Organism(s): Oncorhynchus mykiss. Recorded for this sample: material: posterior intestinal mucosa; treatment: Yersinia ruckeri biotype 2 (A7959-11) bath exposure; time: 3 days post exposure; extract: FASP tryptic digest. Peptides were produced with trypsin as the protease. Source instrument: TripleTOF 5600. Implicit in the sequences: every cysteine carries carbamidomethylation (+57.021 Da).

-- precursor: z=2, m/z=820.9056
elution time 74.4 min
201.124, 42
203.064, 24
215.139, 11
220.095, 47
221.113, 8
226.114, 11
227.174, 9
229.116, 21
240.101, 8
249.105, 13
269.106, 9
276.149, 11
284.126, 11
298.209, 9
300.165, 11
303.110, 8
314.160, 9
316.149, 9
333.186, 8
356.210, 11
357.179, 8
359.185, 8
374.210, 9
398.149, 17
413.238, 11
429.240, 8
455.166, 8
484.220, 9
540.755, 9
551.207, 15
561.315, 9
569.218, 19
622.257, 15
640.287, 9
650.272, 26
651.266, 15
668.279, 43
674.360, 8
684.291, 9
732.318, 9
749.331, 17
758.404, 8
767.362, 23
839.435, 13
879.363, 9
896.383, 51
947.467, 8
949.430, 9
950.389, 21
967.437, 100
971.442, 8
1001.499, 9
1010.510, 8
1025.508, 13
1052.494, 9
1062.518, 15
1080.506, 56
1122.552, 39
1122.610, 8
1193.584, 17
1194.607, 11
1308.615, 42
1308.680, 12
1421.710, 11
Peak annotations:
int. LS	201.124
y2-NH3	203.064
y2	220.095
int. LI	227.174
int. VE	229.116
int. HM	269.106
int. ALI	298.209
int. MGN	303.110
y3-NH3	316.149
b3	398.149
int. VEAL	413.238
b4	455.166
b9++	484.220
b10++	540.755
b5-H2O	551.207
b5	569.218
a6	640.287
b6-H2O	650.272
b6-NH3	651.266
b6	668.279
y6	674.360
b7-H2O	749.331
b7	767.362
b8-NH3	879.363
b8	896.383
b9-H2O	949.430
b9-NH3	950.389
b9	967.437
b10-H2O	1062.518
b10	1080.506
b11	1193.584
b12	1308.615
b13	1421.710
Match: EHMGNVVEALIDLSN
Confidence: 0.99
Mods: none
Chemical formula: C69H113N19O25S
Calculated monoisotopic mass: 1639.7876 Da
Backbone bonds with an ion: 11 of 14
From protein: Huntingtin interacting protein K (LOC110526669, A0A8C7TKT7)
Precursor neutral mass: 1639.797 Da